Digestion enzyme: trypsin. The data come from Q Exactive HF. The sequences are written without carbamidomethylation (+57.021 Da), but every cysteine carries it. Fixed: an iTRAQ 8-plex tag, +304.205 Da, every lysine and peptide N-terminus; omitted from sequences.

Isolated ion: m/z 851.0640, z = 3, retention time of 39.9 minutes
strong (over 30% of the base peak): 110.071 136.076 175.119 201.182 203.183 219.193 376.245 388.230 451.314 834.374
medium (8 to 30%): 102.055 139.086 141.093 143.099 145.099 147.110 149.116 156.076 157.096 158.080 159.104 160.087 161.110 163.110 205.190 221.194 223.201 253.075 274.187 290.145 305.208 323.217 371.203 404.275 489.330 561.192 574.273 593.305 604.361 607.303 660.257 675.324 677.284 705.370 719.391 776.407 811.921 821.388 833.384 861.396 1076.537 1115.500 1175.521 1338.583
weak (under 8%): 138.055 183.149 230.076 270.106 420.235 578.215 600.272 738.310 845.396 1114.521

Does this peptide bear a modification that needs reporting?
Yes. Reportable: deamidation on N3.

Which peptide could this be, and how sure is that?
AIN[Deamidated]DLEDHYGQEWTFHDR
How sure: very strong, 99%

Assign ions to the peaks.
175.119 [y1] | 290.145 [y2] | 574.273 [y4] | 675.324 [y5] | 861.396 [y6] | 1175.521 [y9] | 1338.583 [y10] | 376.245 [b1] | 489.330 [b2] | 604.361 [b3] | 719.391 [b4] | 1076.537 [b7] | 607.303 [b8++] | 845.396 [p-NH3+++] | 102.055 [immonium E] | 110.071 [immonium H] | 136.076 [immonium Y]